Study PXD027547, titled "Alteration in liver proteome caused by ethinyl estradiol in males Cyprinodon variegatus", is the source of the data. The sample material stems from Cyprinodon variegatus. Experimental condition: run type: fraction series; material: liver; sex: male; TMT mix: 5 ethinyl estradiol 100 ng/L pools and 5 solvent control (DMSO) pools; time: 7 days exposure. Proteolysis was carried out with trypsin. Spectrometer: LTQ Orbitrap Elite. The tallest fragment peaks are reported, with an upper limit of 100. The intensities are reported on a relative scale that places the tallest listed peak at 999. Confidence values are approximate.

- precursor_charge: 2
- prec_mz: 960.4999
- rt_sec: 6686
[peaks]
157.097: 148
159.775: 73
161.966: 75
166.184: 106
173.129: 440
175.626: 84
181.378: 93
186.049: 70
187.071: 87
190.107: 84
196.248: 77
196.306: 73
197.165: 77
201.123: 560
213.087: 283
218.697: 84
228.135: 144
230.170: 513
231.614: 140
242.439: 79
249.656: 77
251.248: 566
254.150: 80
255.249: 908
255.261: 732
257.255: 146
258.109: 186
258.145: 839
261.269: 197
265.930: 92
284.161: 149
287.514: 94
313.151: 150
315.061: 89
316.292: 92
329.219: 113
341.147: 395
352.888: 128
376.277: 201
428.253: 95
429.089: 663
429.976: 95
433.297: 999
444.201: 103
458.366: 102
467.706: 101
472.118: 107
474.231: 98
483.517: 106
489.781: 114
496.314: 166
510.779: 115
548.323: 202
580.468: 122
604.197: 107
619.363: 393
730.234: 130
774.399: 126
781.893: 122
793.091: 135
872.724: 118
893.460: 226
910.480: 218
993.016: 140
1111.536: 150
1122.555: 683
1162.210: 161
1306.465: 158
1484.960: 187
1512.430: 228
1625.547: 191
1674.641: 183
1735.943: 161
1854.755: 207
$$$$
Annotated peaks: y2 at 433.297; b3 at 258.145; y8 at 1122.555; b2 at 201.123; whole tag at 230.170; a2 at 173.129; int. PDQ at 341.147; y4 at 619.363; y6-NH3 at 893.460; y6 at 910.480; y3 at 548.323; y1 at 376.277; int. AEG at 258.109; int. GVA at 228.135; b5 at 428.253
Peptide: SLGVAAEGLPDQYADGK[TMT6plex]
Probability: 0.99
Not ruled out: none found
Mods: a TMT 6/10/11-plex tag on K17 | Molecular formula: C81[13C]4H135N20[15N]O29 | Precursor error: +0.7 ppm | Matched intensity: 39% | Backbone bonds with an ion: 9 of 16 | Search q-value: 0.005 | Protein: Glycine N-methyltransferase (A0A3Q2CRK8) | Residues: 11-27 | Order not fixed by the main ion series: S1-L2, V4-A5, A6-L9, P10-D11, Q12-Y13